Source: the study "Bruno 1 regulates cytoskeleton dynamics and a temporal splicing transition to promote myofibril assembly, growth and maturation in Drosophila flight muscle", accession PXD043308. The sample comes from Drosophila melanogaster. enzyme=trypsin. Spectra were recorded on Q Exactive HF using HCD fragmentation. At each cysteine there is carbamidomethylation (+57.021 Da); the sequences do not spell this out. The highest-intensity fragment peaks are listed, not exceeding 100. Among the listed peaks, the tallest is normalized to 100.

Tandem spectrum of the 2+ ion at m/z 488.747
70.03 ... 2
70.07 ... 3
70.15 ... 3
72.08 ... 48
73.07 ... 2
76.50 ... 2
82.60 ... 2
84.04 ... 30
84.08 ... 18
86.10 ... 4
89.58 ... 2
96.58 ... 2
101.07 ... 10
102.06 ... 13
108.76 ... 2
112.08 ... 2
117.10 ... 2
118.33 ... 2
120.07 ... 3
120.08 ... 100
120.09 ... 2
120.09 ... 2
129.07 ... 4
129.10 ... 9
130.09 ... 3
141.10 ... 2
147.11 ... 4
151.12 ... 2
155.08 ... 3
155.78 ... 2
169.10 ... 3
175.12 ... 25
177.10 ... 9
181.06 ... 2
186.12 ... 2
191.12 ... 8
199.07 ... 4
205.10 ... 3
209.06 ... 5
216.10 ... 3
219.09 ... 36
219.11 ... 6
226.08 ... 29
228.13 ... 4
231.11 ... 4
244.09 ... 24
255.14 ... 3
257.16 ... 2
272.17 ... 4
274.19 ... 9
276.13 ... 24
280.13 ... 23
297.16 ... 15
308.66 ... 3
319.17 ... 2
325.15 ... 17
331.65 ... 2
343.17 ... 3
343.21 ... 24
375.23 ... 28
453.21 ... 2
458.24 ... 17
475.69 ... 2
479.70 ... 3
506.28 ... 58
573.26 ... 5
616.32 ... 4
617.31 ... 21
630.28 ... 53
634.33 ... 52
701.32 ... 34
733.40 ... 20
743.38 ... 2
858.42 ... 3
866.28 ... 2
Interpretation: ENVQMTVR
Reliability: 0.99
Elemental formula: C39H69N13O14S
Calculated monoisotopic mass: 975.4808 Da
Backbone bonds with an ion: 6 of 7
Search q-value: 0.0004
From protein: Protein Obscurin (Obsc, A8DYP0)
Protein positions: 1520-1527
Taxon: Drosophila melanogaster
Neutral mass: 975.479 Da
Stretches of unproven order: E1-N2
Labelled peaks: 72.08 = V immonium, 84.04 = E-H2O immonium, 101.07 = Q immonium, 102.06 = a1, 175.12 = y1, 216.10 = a2, 226.08 = b2-H2O, 228.13 = VQ internal, 244.09 = b2, 257.16 = y2-NH3, 274.19 = y2, 308.66 = y5-H2O^2+, 325.15 = b3-H2O, 343.17 = b3, 375.23 = y3, 453.21 = b4-H2O, 506.28 = y4, 617.31 = y5-NH3, 634.33 = y5, 733.40 = y6